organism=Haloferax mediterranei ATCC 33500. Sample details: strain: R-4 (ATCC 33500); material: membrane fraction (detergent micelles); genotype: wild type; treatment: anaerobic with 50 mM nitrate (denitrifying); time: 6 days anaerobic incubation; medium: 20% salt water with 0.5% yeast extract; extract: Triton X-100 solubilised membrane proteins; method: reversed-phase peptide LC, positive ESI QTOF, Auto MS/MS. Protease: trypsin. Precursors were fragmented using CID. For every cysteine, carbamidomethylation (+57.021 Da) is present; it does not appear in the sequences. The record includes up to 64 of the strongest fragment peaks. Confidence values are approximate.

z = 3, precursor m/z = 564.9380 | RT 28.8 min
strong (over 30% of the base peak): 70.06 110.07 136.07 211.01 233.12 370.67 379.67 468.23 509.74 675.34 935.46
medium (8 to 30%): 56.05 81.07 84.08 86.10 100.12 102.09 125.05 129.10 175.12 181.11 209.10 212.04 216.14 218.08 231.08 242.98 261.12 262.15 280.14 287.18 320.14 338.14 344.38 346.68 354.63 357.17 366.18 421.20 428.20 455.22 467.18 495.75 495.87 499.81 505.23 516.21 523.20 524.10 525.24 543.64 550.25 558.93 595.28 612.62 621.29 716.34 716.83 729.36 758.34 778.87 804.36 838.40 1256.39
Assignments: imm(H) at 110.07 | imm(P) at 70.06 | imm(Y) at 136.07 | y(8)^2 at 468.23 | y(6) at 675.34 | b(6)^2 at 379.67 | b(6)-18^2 at 370.67 | b(8)^2 at 509.74 | y(8) at 935.46 | y(2) at 262.15 | b(2) at 209.10 | y(4) at 505.23 | y(7) at 838.40 | a(2) at 181.11 | y(1) at 175.12 | b(7)^2 at 428.20 | b(5) at 595.28 | p-18^3 at 558.93 | b(3) at 338.14 | b(12)^2 at 716.34 | internal YP at 261.12 | imm(L/I) at 86.10 | b(4) at 467.18 | internal EEKY at 550.25 | b(6) at 758.34 | b(3)-18 at 320.14
Call: HAEEKYPYGINESR
Confidence: secure, 99%
Not ruled out: none
Modifications: none | Theoretical neutral mass: 1691.7903 Da | Explained intensity: 62% | Backbone bonds with an ion: 10 of 13 | Order not fixed by the main ion series: H1-A2, G9-I10, N11-E12